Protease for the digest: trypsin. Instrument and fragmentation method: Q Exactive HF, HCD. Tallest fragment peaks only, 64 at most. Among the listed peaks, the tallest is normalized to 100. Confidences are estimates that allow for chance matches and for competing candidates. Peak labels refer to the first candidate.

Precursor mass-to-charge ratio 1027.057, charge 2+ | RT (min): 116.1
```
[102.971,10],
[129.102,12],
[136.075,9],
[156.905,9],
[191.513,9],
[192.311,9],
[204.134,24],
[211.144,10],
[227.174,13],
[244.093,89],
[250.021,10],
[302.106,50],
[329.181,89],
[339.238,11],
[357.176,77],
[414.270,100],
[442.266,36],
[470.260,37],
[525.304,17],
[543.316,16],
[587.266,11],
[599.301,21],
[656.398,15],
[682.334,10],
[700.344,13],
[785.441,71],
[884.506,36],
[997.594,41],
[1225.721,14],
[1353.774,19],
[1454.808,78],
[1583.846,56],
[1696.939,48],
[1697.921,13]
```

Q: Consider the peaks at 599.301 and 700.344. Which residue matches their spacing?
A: Peak-to-peak difference 101.043; matches threonine (T), residue mass 101.048.

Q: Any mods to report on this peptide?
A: None to report.

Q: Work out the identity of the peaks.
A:
  204.134 y2 +KG
  414.270 y4 +PI
  543.316 y5 +E
  656.398 y6 +I
  785.441 y7 +E
  884.506 y8 +V
  997.594 y9 +L
  1353.774 y12 +QDL
  1454.808 y13 +T
  1583.846 y14 +E
  1696.939 y15 +L
  244.093 b3 +AGD
  357.176 b4 +I
  470.260 b5 +L
  599.301 b6 +E
  700.344 b7 +T
  525.304 y5-H2O
  682.334 b7-H2O
  329.181 a4
  442.266 a5
  211.144 PI internal
  227.174 IL internal
  339.238 PIK internal

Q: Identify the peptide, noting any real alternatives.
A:
1) AGDILETQDLLVEIEPIKG (99%)

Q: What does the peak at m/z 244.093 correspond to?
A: m/z 244.093: b3, the first 3 residues (AGD), charge 1+.

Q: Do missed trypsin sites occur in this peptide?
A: Uncut after K18; total 1.